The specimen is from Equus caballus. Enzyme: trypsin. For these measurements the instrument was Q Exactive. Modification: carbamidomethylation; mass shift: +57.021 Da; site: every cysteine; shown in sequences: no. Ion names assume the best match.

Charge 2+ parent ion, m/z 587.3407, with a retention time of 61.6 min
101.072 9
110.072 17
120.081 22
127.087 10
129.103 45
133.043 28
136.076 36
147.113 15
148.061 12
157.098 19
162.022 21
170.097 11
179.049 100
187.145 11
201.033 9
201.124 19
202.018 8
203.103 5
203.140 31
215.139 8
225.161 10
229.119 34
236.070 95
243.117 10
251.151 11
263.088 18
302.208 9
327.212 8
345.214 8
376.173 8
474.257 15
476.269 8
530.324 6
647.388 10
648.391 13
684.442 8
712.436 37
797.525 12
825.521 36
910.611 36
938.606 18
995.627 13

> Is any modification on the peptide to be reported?
Modifications to report: none.

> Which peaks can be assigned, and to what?
mz,ion
179.05,y1
236.07,y2
215.14,b2
712.44,b6
825.52,b7
938.61,b8
995.63,b9
187.15,a2
684.44,a6
797.53,a7
910.61,a8
133.04,immonium C(cam)

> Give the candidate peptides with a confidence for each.
ITLRVELLGC - near certain, 99%

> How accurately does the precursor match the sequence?
Calculated m/z 587.3366 implies an error of +6.9 ppm.

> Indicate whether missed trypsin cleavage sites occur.
missed=1; after R4.